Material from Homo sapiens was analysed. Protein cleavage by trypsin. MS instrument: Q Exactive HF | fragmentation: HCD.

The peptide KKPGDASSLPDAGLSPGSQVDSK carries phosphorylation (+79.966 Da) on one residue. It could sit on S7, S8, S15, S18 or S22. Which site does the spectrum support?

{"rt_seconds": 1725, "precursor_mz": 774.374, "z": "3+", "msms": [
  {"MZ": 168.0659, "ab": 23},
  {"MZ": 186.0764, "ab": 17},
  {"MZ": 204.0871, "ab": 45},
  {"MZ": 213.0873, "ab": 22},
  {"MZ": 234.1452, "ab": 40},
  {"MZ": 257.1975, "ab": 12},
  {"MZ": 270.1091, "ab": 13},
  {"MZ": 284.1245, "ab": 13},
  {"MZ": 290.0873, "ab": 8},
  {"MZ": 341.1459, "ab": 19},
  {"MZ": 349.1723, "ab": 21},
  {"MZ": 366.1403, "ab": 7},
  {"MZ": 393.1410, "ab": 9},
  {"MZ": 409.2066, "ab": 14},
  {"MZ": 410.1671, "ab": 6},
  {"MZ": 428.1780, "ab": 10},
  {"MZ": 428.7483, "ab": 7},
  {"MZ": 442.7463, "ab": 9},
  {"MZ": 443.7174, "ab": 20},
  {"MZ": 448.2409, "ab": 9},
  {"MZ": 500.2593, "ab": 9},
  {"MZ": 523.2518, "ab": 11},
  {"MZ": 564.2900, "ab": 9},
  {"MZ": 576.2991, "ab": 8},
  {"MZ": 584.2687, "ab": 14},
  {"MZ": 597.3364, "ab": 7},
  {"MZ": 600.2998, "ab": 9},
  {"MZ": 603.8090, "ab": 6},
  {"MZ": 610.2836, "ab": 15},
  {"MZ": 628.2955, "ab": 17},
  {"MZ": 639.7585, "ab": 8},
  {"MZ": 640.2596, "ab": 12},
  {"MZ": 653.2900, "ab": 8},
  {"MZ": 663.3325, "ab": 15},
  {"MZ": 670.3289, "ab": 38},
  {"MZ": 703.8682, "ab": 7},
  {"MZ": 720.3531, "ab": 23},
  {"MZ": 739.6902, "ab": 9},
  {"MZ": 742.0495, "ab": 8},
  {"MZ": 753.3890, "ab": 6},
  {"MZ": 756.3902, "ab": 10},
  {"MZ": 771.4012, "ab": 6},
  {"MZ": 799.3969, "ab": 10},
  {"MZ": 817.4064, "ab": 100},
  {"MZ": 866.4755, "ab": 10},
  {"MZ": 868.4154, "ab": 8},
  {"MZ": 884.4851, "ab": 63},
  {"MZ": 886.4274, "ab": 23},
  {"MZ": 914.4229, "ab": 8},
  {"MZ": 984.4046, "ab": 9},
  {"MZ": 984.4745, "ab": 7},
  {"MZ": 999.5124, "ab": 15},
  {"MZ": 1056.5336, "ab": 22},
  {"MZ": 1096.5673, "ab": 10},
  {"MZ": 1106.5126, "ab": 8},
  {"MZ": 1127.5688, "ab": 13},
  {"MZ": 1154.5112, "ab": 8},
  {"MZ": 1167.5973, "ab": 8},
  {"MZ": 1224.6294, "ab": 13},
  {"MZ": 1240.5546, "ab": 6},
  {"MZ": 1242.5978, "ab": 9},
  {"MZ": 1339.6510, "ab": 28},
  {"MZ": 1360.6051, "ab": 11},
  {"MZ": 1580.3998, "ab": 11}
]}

The residue carrying it is S15: KKPGDASSLPDAGLS[Phospho]PGSQVDSK. The fragment evidence, y6 at 663.3325, y7 at 720.3531 and y8 at 817.4064, agrees with S15 but not with S18. The evidence from b9 at 884.4851, b11 at 1096.5673 and b13 at 1224.6294 fits S15 and not S8. S15 accounts for y2 at 234.1452, y7 at 720.3531 and y8 at 817.4064, which S22 cannot do.

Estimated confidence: near certain, 99%
Ion assignments: int. PD at 213.0873, y2 at 234.1452, b2 at 257.1975, int. PGD at 270.1091, int. PDA at 284.1245, int. PGDA at 341.1459, y3 at 349.1723, y8^2+ at 409.2066, int. PGDAS at 428.1780, b9^2+ at 442.7463, y9-98^2+ at 443.7174, y4 at 448.2409, y10-98^2+ at 500.2593, y12-98^2+ at 564.2900, y5 at 576.2991, int. PGSQVD at 584.2687, b6 at 597.3364, b13-18^2+ at 603.8090, y6 at 663.3325, y14-98^2+ at 670.3289, b15-98^2+ at 703.8682, y7 at 720.3531, b8-18 at 753.3890, b8 at 771.4012, y8-18 at 799.3969, y8 at 817.4064, b9-18 at 866.4755, b9 at 884.4851, y9-98 at 886.4274, y9 at 984.4046, y10-98 at 999.5124, y11-98 at 1056.5336, b11 at 1096.5673, y12-98 at 1127.5688, y11 at 1154.5112, b12 at 1167.5973, b13 at 1224.6294, y13-98 at 1242.5978, y14-98 at 1339.6510